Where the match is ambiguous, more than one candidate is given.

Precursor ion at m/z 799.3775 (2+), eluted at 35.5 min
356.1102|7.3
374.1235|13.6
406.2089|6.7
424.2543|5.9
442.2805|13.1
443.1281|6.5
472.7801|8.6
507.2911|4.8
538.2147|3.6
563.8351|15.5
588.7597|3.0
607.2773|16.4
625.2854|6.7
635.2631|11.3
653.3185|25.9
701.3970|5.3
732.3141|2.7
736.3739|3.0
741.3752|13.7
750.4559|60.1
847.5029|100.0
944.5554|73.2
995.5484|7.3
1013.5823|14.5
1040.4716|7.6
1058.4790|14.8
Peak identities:
y7	750.4559
y8 +P	847.5029
y8^2+	424.2543
y9 +P	944.5554
y9^2+	472.7801
b3 +EDE	374.1235
y10-H3PO4	1013.5823
y10-H3PO4^2+	507.2911
y11-H3PO4^2+	563.8351
b3-H2O	356.1102
b10-H3PO4	1058.4790
internal PPPN	406.2089
Proposed sequence: EDEIS[+79.9663]PPPPNPVVK
Estimated confidence: 90%
Elemental formula: C68H109N16O26P | Calculated monoisotopic mass: 1596.7437 Da | Mass error: -2.0 ppm | Intensity explained: 72% | Bonds covered: 4 of 13 | Protein match: cAMP-dependent protein kinase type I-alpha regulatory subunit (PRKAR1A, P10644) | Location: 79-92 | Organism: Homo sapiens | Order taken from the database: E1-E3, I4-S5, P8-K14

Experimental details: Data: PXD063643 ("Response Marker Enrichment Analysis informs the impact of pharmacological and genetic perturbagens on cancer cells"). Origin (species): Homo sapiens. Conditions of this sample: strain: P31/FUJ; material: acute myeloid leukaemia cell line cells; health: acute myeloid leukaemia; treatment: cytarabine; dose: 2 µM; time: 2 h; extract: phosphopeptide enrichment (TiO2). The protease here was trypsin. The peptides were measured on Q Exactive.